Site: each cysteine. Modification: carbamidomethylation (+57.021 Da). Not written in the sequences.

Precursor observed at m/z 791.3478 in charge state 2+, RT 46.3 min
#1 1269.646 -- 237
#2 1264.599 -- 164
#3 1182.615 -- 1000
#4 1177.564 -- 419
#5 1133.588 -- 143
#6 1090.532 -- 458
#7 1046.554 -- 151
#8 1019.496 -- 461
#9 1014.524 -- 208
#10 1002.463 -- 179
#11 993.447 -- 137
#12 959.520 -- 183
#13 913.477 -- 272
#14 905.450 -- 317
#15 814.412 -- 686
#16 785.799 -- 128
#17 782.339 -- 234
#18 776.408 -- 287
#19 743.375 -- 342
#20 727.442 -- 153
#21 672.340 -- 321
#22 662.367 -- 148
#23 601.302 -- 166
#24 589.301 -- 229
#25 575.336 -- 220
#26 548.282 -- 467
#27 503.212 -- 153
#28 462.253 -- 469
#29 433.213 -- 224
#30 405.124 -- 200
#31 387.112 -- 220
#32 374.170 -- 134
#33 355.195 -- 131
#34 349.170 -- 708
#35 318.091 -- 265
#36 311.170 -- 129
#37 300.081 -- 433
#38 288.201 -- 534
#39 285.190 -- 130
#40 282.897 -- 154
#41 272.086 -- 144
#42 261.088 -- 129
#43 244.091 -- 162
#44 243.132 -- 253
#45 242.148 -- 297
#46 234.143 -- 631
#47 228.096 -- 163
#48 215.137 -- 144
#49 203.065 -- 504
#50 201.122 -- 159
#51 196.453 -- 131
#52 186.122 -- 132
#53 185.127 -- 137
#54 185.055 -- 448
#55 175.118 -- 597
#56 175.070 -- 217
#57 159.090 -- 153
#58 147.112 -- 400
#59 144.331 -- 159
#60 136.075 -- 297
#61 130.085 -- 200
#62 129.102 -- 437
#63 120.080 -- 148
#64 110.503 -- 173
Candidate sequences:
1) DSDSSANENSLLDSK, probability 0.99
Formula: C61H100N18O31; Mass error: +0.5 ppm; Intensity explained: 47%; Bonds covered: 13 of 14; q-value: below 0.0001; Organism: Sparus aurata; Measured neutral mass: 1580.681 Da
Ions assigned: [(129.10, "y1-H2O"), (130.09, "y1-NH3"), (147.11, "y1"), (175.07, "a2"), (185.06, "b2-H2O"), (201.12, "int SL"), (203.07, "b2"), (234.14, "y2"), (244.09, "int NE"), (300.08, "b3-H2O"), (318.09, "b3"), (349.17, "y3"), (387.11, "b4-H2O"), (405.12, "b4"), (462.25, "y4"), (575.34, "y5"), (662.37, "y6"), (776.41, "y7"), (782.34, "p-H2O++"), (905.45, "y8"), (1002.46, "y9-NH3"), (1019.50, "y9"), (1090.53, "y10"), (1177.56, "y11"), (1264.60, "y12")]

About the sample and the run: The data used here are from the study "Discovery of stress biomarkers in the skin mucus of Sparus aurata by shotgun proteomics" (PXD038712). The analysed material came from Sparus aurata. Sample conditions: material: skin mucus; treatment: hypoxia. Proteins were cut into peptides with trypsin. The spectra were recorded on Q Exactive.